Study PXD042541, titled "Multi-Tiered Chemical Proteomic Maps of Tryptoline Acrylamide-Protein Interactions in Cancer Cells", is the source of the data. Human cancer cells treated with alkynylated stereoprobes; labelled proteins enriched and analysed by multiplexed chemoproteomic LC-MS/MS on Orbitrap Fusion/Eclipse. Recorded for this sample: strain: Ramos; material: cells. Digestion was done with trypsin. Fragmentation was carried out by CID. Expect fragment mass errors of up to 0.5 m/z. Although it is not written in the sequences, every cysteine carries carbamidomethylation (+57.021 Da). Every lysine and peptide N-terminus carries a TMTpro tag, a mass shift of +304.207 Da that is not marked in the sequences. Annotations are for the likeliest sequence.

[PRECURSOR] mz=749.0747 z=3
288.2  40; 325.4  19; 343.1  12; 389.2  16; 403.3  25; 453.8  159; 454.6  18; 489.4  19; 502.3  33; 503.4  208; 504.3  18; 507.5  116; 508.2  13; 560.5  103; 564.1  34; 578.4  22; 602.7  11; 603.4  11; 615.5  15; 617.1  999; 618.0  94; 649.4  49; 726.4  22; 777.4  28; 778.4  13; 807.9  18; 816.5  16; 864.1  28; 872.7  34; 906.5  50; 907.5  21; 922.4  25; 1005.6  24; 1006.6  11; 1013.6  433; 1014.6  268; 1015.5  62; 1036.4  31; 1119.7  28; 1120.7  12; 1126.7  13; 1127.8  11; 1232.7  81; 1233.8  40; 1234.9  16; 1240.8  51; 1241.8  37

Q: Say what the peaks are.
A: {"y2": 288.2, "y3": 403.3, "y4": 502.3, "y8": 1013.6, "y8++": 507.5, "y9": 1126.7, "y9++": 564.1, "y10": 1240.8, "b2": 578.4, "b3": 649.4, "b4": 777.4, "b5": 906.5, "b5++": 453.8, "b6": 1005.6, "b6++": 503.4, "b7": 1119.7, "b8": 1232.7, "b8++": 617.1, "b12++": 872.7, "b7++ or b2-H2O": 560.5, "b4 M+1": 778.4, "b5 M+1": 907.5, "b6 M+1": 1006.6, "y8 M+1": 1014.6, "b7 M+1": 1120.7, "y9 M+1": 1127.8, "b8 M+1": 1233.8, "y10 M+1": 1241.8}

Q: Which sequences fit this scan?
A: CLAQEVNIPDWIVDLR
Confidence: near certain
Other contenders: n/a

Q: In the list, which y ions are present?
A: y2, y3, y4, y8, y9 and y10.

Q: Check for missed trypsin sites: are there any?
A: No missed sites.

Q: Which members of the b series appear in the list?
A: b2, b3, b4, b5, b6, b7, b8 and b12.

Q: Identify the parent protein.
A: Ribosomal biogenesis protein LAS1L (LAS1L, Q9Y4W2), residues 140 to 155.